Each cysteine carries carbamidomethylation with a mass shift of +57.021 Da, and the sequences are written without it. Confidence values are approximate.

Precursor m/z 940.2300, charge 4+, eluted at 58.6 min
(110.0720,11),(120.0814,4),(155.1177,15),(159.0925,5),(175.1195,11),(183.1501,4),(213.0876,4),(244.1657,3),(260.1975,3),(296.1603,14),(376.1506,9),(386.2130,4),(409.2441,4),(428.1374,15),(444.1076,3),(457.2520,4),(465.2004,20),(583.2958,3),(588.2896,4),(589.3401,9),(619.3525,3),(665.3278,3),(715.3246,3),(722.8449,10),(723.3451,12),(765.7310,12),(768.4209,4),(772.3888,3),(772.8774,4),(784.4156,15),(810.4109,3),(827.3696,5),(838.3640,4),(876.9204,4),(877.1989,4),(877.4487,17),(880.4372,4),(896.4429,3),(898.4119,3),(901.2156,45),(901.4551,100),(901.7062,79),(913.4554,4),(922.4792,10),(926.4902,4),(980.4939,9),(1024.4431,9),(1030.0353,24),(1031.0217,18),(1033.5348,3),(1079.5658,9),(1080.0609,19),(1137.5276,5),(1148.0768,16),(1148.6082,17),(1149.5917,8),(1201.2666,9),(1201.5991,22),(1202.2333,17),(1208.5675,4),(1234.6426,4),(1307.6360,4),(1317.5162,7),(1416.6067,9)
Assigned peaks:
y1: 175.1195
y7: 827.3696
y16^2+: 980.4939
y17^2+: 1030.0353
y18^2+: 1079.5658
y19^2+: 1148.0768
y19^3+: 765.7310
y31^3+: 1201.2666
b18^2+: 1031.0217
y10-H2O: 1149.5917
immonium H: 110.0720
immonium F: 120.0814
immonium W: 159.0925
y18^2+ isotope: 1080.0609
y31^3+ isotope: 1201.5991
Assignment: [Carbamyl]-LPPGENIDDWIAVHVVDFFNRINLIYGTMAER
Reliability: high
Runners-up: -
Modifications: carbamylation on the N-terminus
Elemental formula: C171H257N45O49S
Protein's organism: Homo sapiens
Stretches of unproven order: P2-V13, D17-F18, F19-I25, Y26-E31

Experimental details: Species of origin: Homo sapiens. The peptides result from digestion with trypsin. Precursor fragmentation: HCD.